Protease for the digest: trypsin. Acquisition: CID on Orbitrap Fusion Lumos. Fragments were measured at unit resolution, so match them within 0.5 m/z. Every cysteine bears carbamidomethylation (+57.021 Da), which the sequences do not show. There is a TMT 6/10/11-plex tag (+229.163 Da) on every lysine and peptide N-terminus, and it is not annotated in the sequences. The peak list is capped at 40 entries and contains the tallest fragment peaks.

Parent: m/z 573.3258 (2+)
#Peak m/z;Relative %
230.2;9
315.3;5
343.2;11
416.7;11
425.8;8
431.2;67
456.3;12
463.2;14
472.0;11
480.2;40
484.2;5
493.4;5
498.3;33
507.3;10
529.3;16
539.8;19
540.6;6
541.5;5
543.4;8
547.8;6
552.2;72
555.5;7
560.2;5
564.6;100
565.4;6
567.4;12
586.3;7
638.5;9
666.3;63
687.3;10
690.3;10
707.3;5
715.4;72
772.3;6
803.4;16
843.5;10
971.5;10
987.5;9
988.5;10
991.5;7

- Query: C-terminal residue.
  The residue is arginine (R).

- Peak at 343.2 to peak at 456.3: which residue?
  Peak-to-peak difference 113.1; matches leucine or isoleucine (L/I), residue mass 113.1.

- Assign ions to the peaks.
  y(4) = 431.2 | y(7) +SGD = 690.3 | y(8) +I = 803.4 | b(1) +L = 343.2 | b(2) +I = 456.3 | b(3) +S = 543.4 | b(5) +GD = 715.4 | b(6) +G = 772.3 | b(7) +A = 843.5 | b(8) +Q = 971.5 | y(5)-NH3 = 529.3 | y(6)-NH3 = 586.3 | a(1) = 315.3 | precursor-H2O 2+ = 564.6

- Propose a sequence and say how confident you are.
  LISGDGAQR, near certain, 99%

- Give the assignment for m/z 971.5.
  The signal at m/z 971.5 is annotated b(8): the first 8 residues (LISGDGAQ), charge 1+.